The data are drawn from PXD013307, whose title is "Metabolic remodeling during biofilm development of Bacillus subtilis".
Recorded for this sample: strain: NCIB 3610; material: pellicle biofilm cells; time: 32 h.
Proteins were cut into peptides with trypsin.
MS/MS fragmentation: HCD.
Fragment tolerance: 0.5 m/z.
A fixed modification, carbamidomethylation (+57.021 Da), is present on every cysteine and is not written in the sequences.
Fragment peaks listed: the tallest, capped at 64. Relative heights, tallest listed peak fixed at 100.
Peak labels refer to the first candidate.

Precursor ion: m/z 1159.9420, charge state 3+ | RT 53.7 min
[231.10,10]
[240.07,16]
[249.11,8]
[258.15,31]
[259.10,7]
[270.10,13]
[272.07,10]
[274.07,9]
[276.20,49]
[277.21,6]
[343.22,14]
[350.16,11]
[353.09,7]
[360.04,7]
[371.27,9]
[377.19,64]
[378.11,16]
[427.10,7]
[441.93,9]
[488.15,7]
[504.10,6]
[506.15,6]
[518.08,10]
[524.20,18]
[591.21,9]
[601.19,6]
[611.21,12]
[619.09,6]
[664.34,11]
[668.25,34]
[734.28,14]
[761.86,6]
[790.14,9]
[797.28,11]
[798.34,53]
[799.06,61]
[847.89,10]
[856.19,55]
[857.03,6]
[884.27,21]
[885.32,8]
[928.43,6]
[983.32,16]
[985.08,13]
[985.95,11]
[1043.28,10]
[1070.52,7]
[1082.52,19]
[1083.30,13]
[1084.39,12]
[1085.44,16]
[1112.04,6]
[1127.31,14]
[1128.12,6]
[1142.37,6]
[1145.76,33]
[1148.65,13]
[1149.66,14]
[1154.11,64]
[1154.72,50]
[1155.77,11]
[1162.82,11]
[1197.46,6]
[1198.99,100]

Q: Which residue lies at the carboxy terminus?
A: That is lysine (K).

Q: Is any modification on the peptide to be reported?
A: None to report.

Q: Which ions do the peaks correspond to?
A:
* 276.20 = y2 +EK
* 377.19 = y3 +T
* 524.20 = y4 +F
* 611.21 = y5 +S
* 668.25 = y6 +G
* 797.28 = y7 +E
* 884.27 = y8 +S
* 983.32 = y9 +V
* 1082.52 = y10 +V
* 1197.46 = y11 +D
* 798.34 = y14++ +ERL
* 856.19 = y15++ +D
* 1154.72 = y21++
* 270.10 = b3 +VGI
* 371.27 = b4 +T
* 664.34 = b13++
* 360.04 = y3-NH3
* 506.15 = y4-H2O
* 353.09 = b4-H2O
* 601.19 = b6-H2O
* 1198.99 = y22++ or b22++
* 1154.11 = precursor-H2O+++
* 378.11 = y3 iso1
* 885.32 = y8 iso1

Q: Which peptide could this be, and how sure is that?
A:
1. VGITFTPLRPSGTVIIDDERLDVVSEGSFTEK (0.99)

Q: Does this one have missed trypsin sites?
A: n = 1; after R20.

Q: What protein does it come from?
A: Membrane protein NfeD1b (nfeD1, P54465), residues 387 to 418.

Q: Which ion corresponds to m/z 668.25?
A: The peak at m/z 668.25 comes from y6, that is, the last 6 residues (GSFTEK), charge 1+.

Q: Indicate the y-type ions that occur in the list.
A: y2, y3, y4, y5, y6, y7, y8, y9, y10, y11, y14, y15 and y21.